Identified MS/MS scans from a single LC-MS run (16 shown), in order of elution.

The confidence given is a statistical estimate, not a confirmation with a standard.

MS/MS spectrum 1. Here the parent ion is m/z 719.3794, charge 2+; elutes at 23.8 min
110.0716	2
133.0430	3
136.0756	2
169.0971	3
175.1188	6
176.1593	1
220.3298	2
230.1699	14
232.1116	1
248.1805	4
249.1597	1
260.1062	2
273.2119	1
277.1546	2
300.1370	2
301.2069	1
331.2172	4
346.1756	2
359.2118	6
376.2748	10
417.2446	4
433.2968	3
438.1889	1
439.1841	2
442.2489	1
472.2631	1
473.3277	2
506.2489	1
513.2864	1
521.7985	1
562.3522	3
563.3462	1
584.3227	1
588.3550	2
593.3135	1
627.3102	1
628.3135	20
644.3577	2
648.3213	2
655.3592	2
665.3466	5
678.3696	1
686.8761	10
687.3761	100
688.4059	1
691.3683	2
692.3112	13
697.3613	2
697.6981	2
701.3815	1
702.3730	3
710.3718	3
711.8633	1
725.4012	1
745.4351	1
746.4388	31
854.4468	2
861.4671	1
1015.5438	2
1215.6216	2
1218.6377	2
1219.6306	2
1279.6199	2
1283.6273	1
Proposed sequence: (+229.16)-EM(+15.99)ADPSWK(+229.16)
How sure: 0.99
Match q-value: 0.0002
Taxon: Oceanidesulfovibrio marinus
Fragment assignments:
m/z 687.3761: parent-CH4SO++
m/z 746.4388: y(4)
m/z 628.3135: b(4)-CH4SO
m/z 230.1699: tag ion
m/z 692.3112: b(4)
m/z 376.2748: y(1)
m/z 359.2118: b(1)
m/z 331.2172: a(1)
m/z 710.3718: parent-H2O++
m/z 562.3522: y(2)
m/z 1015.5438: y(7)-CH4SO
m/z 861.4671: y(5)
m/z 442.2489: b(2)-CH4SO
m/z 513.2864: b(3)-CH4SO
m/z 506.2489: b(2)

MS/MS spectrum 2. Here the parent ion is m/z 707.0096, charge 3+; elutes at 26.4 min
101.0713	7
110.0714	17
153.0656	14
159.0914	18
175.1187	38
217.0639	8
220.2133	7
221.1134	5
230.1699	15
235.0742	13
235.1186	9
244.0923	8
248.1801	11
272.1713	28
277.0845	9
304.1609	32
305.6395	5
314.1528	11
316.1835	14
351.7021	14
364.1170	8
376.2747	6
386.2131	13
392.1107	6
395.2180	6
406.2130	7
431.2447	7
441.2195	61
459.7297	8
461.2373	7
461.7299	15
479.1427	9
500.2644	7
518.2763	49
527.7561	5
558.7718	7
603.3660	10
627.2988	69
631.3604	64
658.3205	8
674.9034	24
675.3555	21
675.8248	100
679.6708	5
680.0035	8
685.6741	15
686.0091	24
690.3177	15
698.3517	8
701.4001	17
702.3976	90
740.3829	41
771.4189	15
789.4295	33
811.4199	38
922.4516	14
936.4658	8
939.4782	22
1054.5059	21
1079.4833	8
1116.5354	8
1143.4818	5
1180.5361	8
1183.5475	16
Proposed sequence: (+229.16)-SNSLASM(+15.99)EDQALWHER
How sure: 0.99
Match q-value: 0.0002
Taxon: Oceanidesulfovibrio marinus
Fragment assignments:
m/z 702.3976: b(5)
m/z 627.2988: y(4)
m/z 631.3604: b(4)
m/z 441.2195: y(3)
m/z 518.2763: b(3)
m/z 740.3829: y(5)
m/z 175.1187: y(1)
m/z 811.4199: y(6)
m/z 789.4295: b(6)
m/z 304.1609: y(2)
m/z 686.0091: parent-CH4SO+++ isotope
m/z 939.4782: y(7)
m/z 1054.5059: y(8)
m/z 159.0914: imm(W)
m/z 110.0714: imm(H)
m/z 1183.5475: y(9)
m/z 771.4189: b(6)-H2O
m/z 461.7299: y(7)-NH3++
m/z 685.6741: parent-CH4SO+++
m/z 230.1699: tag ion
m/z 922.4516: y(7)-NH3
m/z 235.0742: internal SM(+15.99)
m/z 314.1528: y(4)++
m/z 603.3660: a(4)
m/z 479.1427: internal SM(+15.99)ED
m/z 277.0845: internal M(+15.99)E
m/z 364.1170: internal SM(+15.99)E
m/z 936.4658: b(7)
m/z 244.0923: internal DQ
m/z 1116.5354: b(9)-CH4SO
m/z 1180.5361: b(9)
m/z 217.0639: internal SM(+15.99)-H2O
m/z 101.0713: imm(Q)
m/z 431.2447: b(2)
m/z 406.2130: y(6)++
m/z 461.2373: y(7)-H2O++
m/z 500.2644: b(3)-H2O
m/z 392.1107: internal M(+15.99)ED
m/z 305.6395: y(4)-NH3++
m/z 221.1134: y(3)++
m/z 527.7561: y(8)++

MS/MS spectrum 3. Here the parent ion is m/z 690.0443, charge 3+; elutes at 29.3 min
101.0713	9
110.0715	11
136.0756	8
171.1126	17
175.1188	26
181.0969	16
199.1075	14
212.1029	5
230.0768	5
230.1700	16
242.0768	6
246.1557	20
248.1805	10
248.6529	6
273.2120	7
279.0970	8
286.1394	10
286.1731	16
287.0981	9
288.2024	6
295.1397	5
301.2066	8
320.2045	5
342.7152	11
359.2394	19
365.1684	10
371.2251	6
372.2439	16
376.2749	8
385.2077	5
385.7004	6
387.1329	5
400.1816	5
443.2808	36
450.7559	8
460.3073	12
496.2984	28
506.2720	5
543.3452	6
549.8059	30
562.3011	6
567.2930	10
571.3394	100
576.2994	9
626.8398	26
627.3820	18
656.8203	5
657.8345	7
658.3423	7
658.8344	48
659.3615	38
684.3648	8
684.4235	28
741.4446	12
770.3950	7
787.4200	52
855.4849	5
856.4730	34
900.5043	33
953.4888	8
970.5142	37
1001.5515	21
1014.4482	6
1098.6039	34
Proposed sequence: (+229.16)-AAAQLGDNPTIQYHLAR
How sure: 0.99
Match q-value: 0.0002
Taxon: Oceanidesulfovibrio marinus
Fragment assignments:
m/z 571.3394: b(4)
m/z 787.4200: y(6)
m/z 659.3615: y(5)
m/z 970.5142: b(8)
m/z 443.2808: b(3)
m/z 856.4730: b(7)
m/z 1098.6039: y(9)
m/z 900.5043: y(7)
m/z 549.8059: y(9)++
m/z 684.4235: b(5)
m/z 496.2984: y(4)
m/z 175.1188: y(1)
m/z 1001.5515: y(8)
m/z 246.1557: y(2)
m/z 359.2394: y(3)
m/z 171.1126: internal LG
m/z 181.0969: internal PT-H2O
m/z 230.1700: tag ion
m/z 372.2439: b(2)
m/z 199.1075: internal PT
m/z 741.4446: b(6)
m/z 110.0715: imm(H)
m/z 286.1394: internal LGD
m/z 101.0713: imm(Q)
m/z 287.0981: internal GDN
m/z 953.4888: b(8)-NH3
m/z 301.2066: b(1)
m/z 450.7559: y(7)++
m/z 136.0756: imm(Y)
m/z 684.3648: parent-NH3+++
m/z 770.3950: y(6)-NH3
m/z 273.2120: a(1)
m/z 543.3452: a(4)
m/z 385.7004: y(6)-NH3++
m/z 248.6529: y(4)++
m/z 400.1816: internal LGDN
m/z 230.0768: internal DN
m/z 212.1029: internal NP

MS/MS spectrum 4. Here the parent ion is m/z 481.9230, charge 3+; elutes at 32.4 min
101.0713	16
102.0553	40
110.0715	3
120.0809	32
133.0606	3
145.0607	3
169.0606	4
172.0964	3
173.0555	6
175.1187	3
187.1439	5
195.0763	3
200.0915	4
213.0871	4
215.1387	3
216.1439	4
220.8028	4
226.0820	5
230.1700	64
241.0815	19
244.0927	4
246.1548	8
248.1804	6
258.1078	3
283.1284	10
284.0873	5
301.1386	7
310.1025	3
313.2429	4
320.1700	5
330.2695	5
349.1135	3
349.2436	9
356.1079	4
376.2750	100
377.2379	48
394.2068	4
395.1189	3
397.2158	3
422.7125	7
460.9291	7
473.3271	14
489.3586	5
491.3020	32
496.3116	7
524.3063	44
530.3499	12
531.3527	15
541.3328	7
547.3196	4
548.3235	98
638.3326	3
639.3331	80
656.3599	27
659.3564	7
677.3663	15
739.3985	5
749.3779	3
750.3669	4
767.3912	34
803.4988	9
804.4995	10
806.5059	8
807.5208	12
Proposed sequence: (+229.16)-FFDQEGDK(+229.16)
How sure: 0.99
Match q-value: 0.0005
Taxon: Oceanidesulfovibrio marinus
Fragment assignments:
m/z 376.2750: y(1)
m/z 548.3235: y(3)
m/z 639.3331: b(3)
m/z 230.1700: tag ion
m/z 377.2379: b(1)
m/z 524.3063: b(2)
m/z 102.0553: imm(E)
m/z 767.3912: b(4)
m/z 491.3020: y(2)
m/z 120.0809: imm(F)
m/z 101.0713: imm(Q)
m/z 677.3663: y(4)
m/z 349.2436: a(1)
m/z 246.1548: y(2)++
m/z 659.3564: y(4)-H2O
m/z 496.3116: a(2)
m/z 173.0555: internal GD
m/z 739.3985: a(4)
m/z 394.2068: y(5)-H2O++
m/z 244.0927: internal DQ
m/z 750.3669: b(4)-NH3
m/z 145.0607: internal GD-CO
m/z 258.1078: internal QE
m/z 749.3779: b(4)-H2O

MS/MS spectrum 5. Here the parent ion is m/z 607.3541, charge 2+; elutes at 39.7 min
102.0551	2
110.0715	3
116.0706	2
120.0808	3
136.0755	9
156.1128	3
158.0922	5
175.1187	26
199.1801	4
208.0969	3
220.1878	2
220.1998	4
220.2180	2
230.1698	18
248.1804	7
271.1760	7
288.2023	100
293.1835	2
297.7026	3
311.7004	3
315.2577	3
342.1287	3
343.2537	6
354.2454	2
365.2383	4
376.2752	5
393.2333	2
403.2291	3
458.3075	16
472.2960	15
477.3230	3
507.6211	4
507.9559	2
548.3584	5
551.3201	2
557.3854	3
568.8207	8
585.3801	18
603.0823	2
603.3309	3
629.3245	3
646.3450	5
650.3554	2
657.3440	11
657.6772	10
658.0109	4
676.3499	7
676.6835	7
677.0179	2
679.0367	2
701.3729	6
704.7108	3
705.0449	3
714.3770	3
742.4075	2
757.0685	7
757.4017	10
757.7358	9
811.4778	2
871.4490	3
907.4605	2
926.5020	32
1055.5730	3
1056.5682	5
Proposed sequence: (+229.16)-LEIPEDLR
How sure: 0.99
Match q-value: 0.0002
Fragment assignments:
m/z 288.2023: y(2)
m/z 926.5020: b(6)
m/z 175.1187: y(1)
m/z 230.1698: tag ion
m/z 585.3801: b(3)
m/z 472.2960: b(2)
m/z 271.1760: y(2)-NH3
m/z 343.2537: b(1)
m/z 158.0922: y(1)-NH3
m/z 403.2291: y(3)
m/z 342.1287: internal PED
m/z 871.4490: y(7)
m/z 629.3245: y(5)
m/z 315.2577: a(1)
m/z 557.3854: a(3)
m/z 811.4778: b(5)
m/z 742.4075: y(6)
m/z 102.0551: imm(E)

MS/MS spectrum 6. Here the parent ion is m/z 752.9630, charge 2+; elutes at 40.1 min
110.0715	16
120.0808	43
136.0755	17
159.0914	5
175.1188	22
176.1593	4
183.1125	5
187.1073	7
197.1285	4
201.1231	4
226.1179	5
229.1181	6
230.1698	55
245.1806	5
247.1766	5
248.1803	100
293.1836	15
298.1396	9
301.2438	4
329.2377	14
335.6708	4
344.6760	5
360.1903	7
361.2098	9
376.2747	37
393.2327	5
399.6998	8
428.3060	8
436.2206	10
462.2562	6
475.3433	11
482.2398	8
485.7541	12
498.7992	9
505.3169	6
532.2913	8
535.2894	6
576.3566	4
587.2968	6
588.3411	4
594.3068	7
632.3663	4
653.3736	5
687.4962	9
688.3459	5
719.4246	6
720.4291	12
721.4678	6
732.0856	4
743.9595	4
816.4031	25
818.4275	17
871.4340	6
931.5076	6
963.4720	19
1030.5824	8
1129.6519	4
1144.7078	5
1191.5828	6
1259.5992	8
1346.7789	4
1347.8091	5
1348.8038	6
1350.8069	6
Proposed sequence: (+42.01)-MTK(+229.16)ADLVVK(+229.16)
How sure: 0.90
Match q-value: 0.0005
Taxon: Oceanidesulfovibrio marinus
Fragment assignments:
m/z 230.1698: tag ion
m/z 376.2747: y(1)
m/z 818.4275: b(5)
m/z 475.3433: y(2)
m/z 687.4962: y(4)
m/z 1030.5824: b(7)
m/z 931.5076: b(6)
m/z 632.3663: b(3)
m/z 1129.6519: b(8)
m/z 743.9595: parent-H2O++

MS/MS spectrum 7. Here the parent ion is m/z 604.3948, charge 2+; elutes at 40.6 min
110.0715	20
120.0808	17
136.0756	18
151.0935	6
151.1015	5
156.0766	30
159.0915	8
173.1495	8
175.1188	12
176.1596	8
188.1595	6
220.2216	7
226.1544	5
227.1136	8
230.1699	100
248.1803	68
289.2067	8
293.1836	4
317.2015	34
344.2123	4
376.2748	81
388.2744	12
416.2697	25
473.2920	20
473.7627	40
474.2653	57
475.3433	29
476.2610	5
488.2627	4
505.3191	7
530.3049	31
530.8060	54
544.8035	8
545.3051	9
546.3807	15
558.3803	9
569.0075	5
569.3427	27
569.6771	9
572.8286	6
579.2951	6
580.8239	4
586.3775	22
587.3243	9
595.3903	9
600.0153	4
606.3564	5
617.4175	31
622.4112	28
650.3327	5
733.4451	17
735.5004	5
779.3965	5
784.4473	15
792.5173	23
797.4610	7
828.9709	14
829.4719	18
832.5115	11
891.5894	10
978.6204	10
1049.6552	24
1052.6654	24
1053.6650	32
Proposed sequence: (+229.16)-SVGIFVK(+229.16)
How sure: 0.99
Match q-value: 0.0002
Taxon: Oceanidesulfovibrio marinus
Fragment assignments:
m/z 230.1699: tag ion
m/z 376.2748: y(1)
m/z 317.2015: b(1)
m/z 475.3433: y(2)
m/z 622.4112: y(3)
m/z 416.2697: b(2)
m/z 792.5173: y(5)
m/z 586.3775: b(4)
m/z 473.2920: b(3)
m/z 120.0808: imm(F)
m/z 733.4451: b(5)
m/z 388.2744: a(2)
m/z 832.5115: b(6)
m/z 891.5894: y(6)
m/z 595.3903: parent-H2O++
m/z 558.3803: a(4)
m/z 289.2067: a(1)
m/z 735.5004: y(4)

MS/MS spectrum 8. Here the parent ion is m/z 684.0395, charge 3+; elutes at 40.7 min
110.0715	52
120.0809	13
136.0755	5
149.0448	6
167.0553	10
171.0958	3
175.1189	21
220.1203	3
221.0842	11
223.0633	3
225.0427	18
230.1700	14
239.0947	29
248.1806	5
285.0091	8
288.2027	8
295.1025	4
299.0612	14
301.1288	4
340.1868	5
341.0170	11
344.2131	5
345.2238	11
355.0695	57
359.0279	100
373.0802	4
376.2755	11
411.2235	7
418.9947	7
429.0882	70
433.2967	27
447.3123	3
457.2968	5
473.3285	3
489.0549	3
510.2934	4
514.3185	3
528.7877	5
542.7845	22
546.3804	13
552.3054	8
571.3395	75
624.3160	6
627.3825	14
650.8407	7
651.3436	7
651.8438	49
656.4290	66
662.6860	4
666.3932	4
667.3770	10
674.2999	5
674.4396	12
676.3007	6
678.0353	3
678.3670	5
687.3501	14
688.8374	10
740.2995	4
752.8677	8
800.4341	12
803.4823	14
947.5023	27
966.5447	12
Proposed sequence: (+229.16)-EVGGDLFHYEQLGK(+229.16)
How sure: 0.99
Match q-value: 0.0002
Fragment assignments:
m/z 656.4290: y(4)-H2O
m/z 110.0715: imm(H)
m/z 947.5023: b(7)
m/z 433.2967: y(2)
m/z 542.7845: b(8)++
m/z 803.4823: y(5)
m/z 687.3501: b(5)
m/z 230.1700: tag ion
m/z 546.3804: y(3)
m/z 120.0809: imm(F)
m/z 800.4341: b(6)
m/z 966.5447: y(6)
m/z 674.4396: y(4)
m/z 376.2755: y(1)
m/z 688.8374: b(10)++
m/z 752.8677: b(11)++
m/z 552.3054: y(7)++
m/z 624.3160: b(9)++
m/z 136.0755: imm(Y)
m/z 678.3670: parent-NH3+++
m/z 678.0353: parent-H2O+++

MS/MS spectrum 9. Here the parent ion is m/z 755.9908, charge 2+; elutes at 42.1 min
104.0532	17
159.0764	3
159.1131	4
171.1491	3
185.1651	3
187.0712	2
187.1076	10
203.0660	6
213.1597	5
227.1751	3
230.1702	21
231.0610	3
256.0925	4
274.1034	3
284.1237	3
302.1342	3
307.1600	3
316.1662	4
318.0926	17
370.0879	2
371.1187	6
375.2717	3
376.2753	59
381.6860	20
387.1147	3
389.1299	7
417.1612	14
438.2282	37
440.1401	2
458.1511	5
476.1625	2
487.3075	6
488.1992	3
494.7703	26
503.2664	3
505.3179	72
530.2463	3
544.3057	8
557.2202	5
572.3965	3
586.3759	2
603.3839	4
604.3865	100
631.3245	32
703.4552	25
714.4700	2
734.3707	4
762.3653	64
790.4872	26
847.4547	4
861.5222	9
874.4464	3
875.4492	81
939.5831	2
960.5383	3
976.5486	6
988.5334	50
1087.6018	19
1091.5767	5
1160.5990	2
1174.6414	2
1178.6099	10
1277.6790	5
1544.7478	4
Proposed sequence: (+229.16)-VGGLQIAAPVK(+229.16)
How sure: 0.90
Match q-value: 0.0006
Taxon: Oceanidesulfovibrio marinus
Fragment assignments:
m/z 376.2753: y(1)
m/z 230.1702: tag ion
m/z 572.3965: y(3)
m/z 939.5831: b(8)
m/z 714.4700: y(5)
Likely co-fragmented peptide: (+229.16)-EGSQMLIVSDDASVVEK(+229.16) (3+), giving b(3) 503.2664, y(2) 505.3179, y(3) 604.3865, b(4) 631.3245, y(4) 703.4552, b(5) 762.3653, y(5) 790.4872, y(6) 861.5222, b(6) 875.4492, y(7) 976.5486, b(7) 988.5334, b(8) 1087.6018, y(8) 1091.5767, b(9) 1174.6414, y(9) 1178.6099, y(10) 1277.6790

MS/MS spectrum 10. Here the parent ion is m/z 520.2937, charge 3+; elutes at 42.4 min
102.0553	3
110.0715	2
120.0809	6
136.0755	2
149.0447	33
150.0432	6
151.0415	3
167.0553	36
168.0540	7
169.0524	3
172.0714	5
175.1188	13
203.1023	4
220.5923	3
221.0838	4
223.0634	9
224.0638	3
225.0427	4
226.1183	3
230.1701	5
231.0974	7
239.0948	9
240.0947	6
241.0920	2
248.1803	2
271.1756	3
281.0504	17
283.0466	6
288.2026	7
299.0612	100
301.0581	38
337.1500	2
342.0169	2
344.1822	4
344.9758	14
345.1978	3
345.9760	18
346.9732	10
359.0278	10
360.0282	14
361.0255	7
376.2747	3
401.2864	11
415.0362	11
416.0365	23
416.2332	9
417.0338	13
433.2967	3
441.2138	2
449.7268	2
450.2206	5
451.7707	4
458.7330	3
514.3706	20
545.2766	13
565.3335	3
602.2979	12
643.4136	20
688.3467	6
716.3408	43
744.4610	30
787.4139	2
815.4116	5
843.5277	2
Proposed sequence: (+229.16)-DAEGNVTELILR
How sure: 0.99
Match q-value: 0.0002
Taxon: Oceanidesulfovibrio marinus
Fragment assignments:
m/z 716.3408: b(5)
m/z 744.4610: y(6)
m/z 514.3706: y(4)
m/z 643.4136: y(5)
m/z 545.2766: b(3)
m/z 175.1188: y(1)
m/z 602.2979: b(4)
m/z 401.2864: y(3)
m/z 416.2332: b(2)
m/z 288.2026: y(2)
m/z 688.3467: a(5)
m/z 230.1701: tag ion
m/z 815.4116: b(6)
m/z 344.1822: internal TEL
m/z 102.0553: imm(E)
m/z 271.1756: y(2)-NH3
m/z 345.1978: b(1)
m/z 843.5277: y(7)
m/z 787.4139: a(6)

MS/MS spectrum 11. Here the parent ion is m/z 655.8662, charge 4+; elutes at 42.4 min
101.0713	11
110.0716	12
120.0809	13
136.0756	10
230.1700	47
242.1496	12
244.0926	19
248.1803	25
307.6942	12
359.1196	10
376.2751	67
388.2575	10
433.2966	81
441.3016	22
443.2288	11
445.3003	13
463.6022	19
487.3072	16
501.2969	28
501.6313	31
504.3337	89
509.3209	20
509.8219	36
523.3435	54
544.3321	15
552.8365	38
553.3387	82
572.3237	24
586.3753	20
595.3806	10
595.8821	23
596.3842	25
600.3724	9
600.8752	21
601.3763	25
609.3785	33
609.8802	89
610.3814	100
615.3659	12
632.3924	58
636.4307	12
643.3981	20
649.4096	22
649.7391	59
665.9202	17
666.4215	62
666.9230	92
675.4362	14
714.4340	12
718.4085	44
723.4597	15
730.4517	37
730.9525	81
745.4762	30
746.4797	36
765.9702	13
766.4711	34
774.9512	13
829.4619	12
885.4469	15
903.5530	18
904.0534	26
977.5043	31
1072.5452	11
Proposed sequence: (+229.16)-GLSVGADDQITK(+229.16)PEFASLASR
How sure: 0.90
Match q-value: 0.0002
Taxon: Oceanidesulfovibrio marinus
Fragment assignments:
m/z 230.1700: tag ion
m/z 718.4085: y(11)++
m/z 977.5043: y(9)
m/z 586.3753: b(4)
m/z 643.3981: b(5)
m/z 487.3072: b(3)
m/z 774.9512: y(12)++
m/z 120.0809: imm(F)
m/z 714.4340: b(6)
m/z 829.4619: b(7)
m/z 101.0713: imm(Q)
m/z 1072.5452: b(9)

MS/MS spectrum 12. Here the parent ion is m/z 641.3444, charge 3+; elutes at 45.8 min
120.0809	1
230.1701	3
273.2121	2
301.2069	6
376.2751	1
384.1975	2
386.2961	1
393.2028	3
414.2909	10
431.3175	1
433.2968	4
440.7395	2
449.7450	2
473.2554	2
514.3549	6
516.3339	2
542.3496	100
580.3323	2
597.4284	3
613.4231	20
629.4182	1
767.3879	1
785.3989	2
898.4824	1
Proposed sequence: (+229.16)-GADPNTLMAEIM(+15.99)GK(+229.16)
How sure: 0.85
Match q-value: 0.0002
Fragment assignments:
m/z 433.2968: y(2)
m/z 230.1701: tag ion
m/z 473.2554: b(3)
m/z 580.3323: y(3)
m/z 516.3339: y(3)-CH4SO
m/z 785.3989: b(6)
m/z 898.4824: b(7)
m/z 767.3879: b(6)-H2O
m/z 376.2751: y(1)
m/z 629.4182: y(4)-CH4SO

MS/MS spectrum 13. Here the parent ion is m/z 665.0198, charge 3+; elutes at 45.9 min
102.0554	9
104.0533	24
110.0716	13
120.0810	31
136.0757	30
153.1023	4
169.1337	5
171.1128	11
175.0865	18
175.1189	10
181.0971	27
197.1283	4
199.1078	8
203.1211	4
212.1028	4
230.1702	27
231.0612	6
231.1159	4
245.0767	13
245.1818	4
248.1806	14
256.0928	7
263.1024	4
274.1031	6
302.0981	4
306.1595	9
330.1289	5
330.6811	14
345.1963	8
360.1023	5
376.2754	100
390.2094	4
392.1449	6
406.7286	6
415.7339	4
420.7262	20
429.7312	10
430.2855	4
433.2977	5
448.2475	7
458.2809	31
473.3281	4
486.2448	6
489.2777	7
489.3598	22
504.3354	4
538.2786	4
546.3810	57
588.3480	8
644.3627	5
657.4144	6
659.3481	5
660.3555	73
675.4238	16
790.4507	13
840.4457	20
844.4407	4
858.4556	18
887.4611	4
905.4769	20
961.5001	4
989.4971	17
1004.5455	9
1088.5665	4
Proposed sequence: (+229.16)-DIW(+15.99)PTMVDDEGLK(+229.16)
How sure: 0.99
Taxon: Oceanidesulfovibrio marinus
Fragment assignments:
m/z 376.2754: y(1)
m/z 660.3555: b(3)
m/z 546.3810: y(3)
m/z 458.2809: b(2)
m/z 230.1702: tag ion
m/z 181.0971: internal PT-H2O
m/z 104.0533: imm(M)
m/z 489.3598: y(2)
m/z 905.4769: y(6)
m/z 840.4457: b(5)-H2O
m/z 858.4556: b(5)
m/z 989.4971: b(6)
m/z 675.4238: y(4)
m/z 790.4507: y(5)
m/z 245.0767: internal DE
m/z 171.1128: internal GL
m/z 102.0554: imm(E)
m/z 1004.5455: y(7)
m/z 199.1078: internal PT
m/z 345.1963: b(1)
m/z 657.4144: y(4)-H2O
m/z 231.0612: internal DD
m/z 330.1289: internal VDD
m/z 360.1023: internal DDE
m/z 961.5001: a(6)
m/z 231.1159: internal MV
m/z 302.0981: internal DEG
m/z 203.1211: internal MV-CO
m/z 430.2855: a(2)
m/z 245.1818: y(2)++
m/z 1088.5665: b(7)
m/z 887.4611: y(6)-H2O

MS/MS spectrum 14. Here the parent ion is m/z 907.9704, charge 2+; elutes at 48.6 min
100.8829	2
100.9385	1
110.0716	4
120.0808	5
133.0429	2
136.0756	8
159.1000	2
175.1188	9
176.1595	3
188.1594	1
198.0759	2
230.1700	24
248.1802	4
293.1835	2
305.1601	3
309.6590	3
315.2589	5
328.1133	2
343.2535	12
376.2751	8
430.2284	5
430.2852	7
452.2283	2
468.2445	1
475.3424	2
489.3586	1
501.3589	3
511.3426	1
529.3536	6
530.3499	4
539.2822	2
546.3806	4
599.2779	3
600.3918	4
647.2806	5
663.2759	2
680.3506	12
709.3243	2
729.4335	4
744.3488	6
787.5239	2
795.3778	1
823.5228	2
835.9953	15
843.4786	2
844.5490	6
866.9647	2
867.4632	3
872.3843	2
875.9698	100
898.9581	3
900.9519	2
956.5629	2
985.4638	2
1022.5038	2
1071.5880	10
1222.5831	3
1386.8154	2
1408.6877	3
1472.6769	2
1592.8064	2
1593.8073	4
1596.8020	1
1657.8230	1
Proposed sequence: (+229.16)-LSVAENLDM(+15.99)GAFFR
How sure: 0.99
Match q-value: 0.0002
Fragment assignments:
m/z 875.9698: parent-CH4SO++
m/z 230.1700: tag ion
m/z 680.3506: y(6)-CH4SO
m/z 343.2535: b(1)
m/z 1071.5880: b(8)
m/z 175.1188: y(1)
m/z 430.2852: b(2)
m/z 529.3536: b(3)
m/z 744.3488: y(6)
m/z 315.2589: a(1)
m/z 120.0808: imm(F)
m/z 729.4335: b(5)
m/z 600.3918: b(4)
m/z 1408.6877: y(13)-CH4SO
m/z 1222.5831: y(11)-CH4SO
m/z 501.3589: a(3)
m/z 305.1601: y(2)-NH3
m/z 898.9581: parent-H2O++
m/z 452.2283: y(3)-NH3
m/z 1472.6769: y(13)
m/z 956.5629: b(7)
m/z 843.4786: b(6)
m/z 1022.5038: y(9)-CH4SO
m/z 795.3778: y(7)-CH4SO
m/z 511.3426: b(3)-H2O

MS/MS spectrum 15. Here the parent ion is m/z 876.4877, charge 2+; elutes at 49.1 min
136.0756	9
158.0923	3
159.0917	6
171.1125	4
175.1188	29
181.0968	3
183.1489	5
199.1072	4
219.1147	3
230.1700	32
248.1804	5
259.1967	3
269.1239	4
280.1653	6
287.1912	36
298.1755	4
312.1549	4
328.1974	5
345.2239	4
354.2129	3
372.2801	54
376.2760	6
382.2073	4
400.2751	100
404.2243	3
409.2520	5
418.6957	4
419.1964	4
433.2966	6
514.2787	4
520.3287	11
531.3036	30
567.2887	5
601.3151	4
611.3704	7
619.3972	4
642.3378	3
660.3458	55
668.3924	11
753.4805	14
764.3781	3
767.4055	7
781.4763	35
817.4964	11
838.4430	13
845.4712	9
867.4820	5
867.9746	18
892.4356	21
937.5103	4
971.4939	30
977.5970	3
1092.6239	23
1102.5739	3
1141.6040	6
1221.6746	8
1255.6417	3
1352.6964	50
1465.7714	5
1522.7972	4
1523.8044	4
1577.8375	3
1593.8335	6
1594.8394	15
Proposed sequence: (+229.16)-GLPNGLPVDEWGIR
How sure: 0.99
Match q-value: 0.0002
Fragment assignments:
m/z 400.2751: b(2)
m/z 660.3458: y(5)
m/z 372.2801: a(2)
m/z 1352.6964: y(12)
m/z 287.1912: b(1)
m/z 781.4763: b(6)
m/z 230.1700: tag ion
m/z 531.3036: y(4)
m/z 971.4939: y(8)
m/z 175.1188: y(1)
m/z 1092.6239: b(9)
m/z 867.9746: parent-NH3++
m/z 753.4805: a(6)
m/z 668.3924: b(5)
m/z 1221.6746: b(10)
m/z 611.3704: b(4)
m/z 159.0917: imm(W)
m/z 1141.6040: y(10)
m/z 867.4820: parent-H2O++
m/z 328.1974: y(3)-NH3
m/z 1465.7714: y(13)
m/z 269.1239: internal PNG
m/z 312.1549: internal PVD
m/z 345.2239: y(3)
m/z 382.2073: internal LPNG
m/z 514.2787: y(4)-NH3
m/z 171.1125: internal GL
m/z 259.1967: a(1)
m/z 158.0923: y(1)-NH3
m/z 1577.8375: b(13)
m/z 1255.6417: y(11)
m/z 977.5970: b(8)
m/z 642.3378: y(5)-H2O

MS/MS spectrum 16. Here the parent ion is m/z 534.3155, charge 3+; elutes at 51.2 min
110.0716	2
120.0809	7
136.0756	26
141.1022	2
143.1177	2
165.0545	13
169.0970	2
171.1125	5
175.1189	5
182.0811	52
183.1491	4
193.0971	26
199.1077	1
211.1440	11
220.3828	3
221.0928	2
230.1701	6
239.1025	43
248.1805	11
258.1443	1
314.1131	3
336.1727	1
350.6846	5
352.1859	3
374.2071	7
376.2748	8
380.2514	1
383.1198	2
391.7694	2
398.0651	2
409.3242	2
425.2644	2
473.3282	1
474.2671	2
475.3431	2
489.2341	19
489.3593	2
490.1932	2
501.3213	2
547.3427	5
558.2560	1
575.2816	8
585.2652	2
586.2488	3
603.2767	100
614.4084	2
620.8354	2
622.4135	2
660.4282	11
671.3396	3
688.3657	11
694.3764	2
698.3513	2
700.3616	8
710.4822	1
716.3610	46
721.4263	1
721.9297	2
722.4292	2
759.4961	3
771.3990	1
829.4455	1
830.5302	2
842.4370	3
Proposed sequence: (+229.16)-GLFLVAAPEGIER
How sure: 0.90
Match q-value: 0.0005
Taxon: Oceanidesulfovibrio marinus
Fragment assignments:
m/z 660.4282: b(4)
m/z 700.3616: y(6)
m/z 120.0809: imm(F)
m/z 230.1701: tag ion
m/z 350.6846: y(6)++
m/z 547.3427: b(3)
m/z 175.1189: y(1)
m/z 759.4961: b(5)
m/z 842.4370: y(8)
m/z 474.2671: y(4)
m/z 830.5302: b(6)
m/z 771.3990: y(7)

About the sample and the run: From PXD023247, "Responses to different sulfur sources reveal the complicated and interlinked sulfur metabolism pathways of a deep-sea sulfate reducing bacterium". Organism(s): Oceanidesulfovibrio marinus. Recorded for this sample: run type: fraction series; strain: CS1; material: cells. Proteins were digested with trypsin. Fragmentation by HCD; spectra measured on Q Exactive Plus.